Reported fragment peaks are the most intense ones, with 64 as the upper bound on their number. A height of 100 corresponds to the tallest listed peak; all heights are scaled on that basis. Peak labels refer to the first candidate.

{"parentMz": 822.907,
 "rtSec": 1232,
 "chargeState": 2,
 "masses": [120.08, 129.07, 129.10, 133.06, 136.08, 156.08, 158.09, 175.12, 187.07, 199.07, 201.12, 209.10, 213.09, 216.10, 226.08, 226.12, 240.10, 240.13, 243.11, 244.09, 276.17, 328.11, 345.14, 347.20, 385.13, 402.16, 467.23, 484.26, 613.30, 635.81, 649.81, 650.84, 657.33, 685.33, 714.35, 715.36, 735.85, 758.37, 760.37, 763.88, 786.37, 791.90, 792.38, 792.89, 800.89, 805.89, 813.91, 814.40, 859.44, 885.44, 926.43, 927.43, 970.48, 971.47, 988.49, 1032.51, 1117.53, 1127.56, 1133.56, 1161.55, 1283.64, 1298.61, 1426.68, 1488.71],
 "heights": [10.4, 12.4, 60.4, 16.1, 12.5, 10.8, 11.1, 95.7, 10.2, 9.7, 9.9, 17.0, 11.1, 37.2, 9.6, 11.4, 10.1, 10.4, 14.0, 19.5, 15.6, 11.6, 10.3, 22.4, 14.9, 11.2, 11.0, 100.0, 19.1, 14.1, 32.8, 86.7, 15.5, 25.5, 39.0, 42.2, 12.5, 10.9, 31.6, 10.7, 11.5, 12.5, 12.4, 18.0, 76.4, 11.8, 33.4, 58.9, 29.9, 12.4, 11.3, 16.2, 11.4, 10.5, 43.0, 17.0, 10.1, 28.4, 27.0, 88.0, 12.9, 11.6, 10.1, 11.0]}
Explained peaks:
ion	m/z
y1 +R	175.12
y2 +T	276.17
y3 +A	347.20
y4 +H	484.26
y5 +E	613.30
y6 +F	760.37
y7 +V	859.44
y8 +E	988.49
y11^2 +GVR	650.84
y12^2 +E	715.36
b2 +TN	216.10
b3 +E	345.14
b4 +G	402.16
b6 +VR	657.33
b7 +E	786.37
b8 +V	885.44
b9 +F	1032.51
b10 +E	1161.55
b11 +H	1298.61
b11^2	649.81
b12^2 +A	685.33
b13^2 +T	735.85
y1-NH3	158.09
y4-NH3	467.23
y8-H2O	970.48
y8-NH3	971.47
y9-NH3	1127.56
y11-NH3	1283.64
y13-NH3^2	763.88
b2-NH3	199.07
b3-NH3	328.11
b4-NH3	385.13
a10	1133.56
p-H2O^2	813.91
p-NH3^2	814.40
internal EG	187.07
internal HA	209.10
internal NE-H2O	226.08
internal NE	244.09
immonium F	120.08
Hits:
  TNEGVREVFEHATR (confidence 99%)
Mods: none
Chemical formula: C69H109N23O24
Calculated monoisotopic mass: 1643.8016 Da
Matched intensity: 72%
Backbone bonds with an ion: 11 of 13
Order not fixed by the main ion series: T1-N2, V5-R6

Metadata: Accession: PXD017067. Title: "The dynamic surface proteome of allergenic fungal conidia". The sample: organism: Alternaria alternata; material: resting conidia. Digestion protease: trypsin. Spectra from Q Exactive.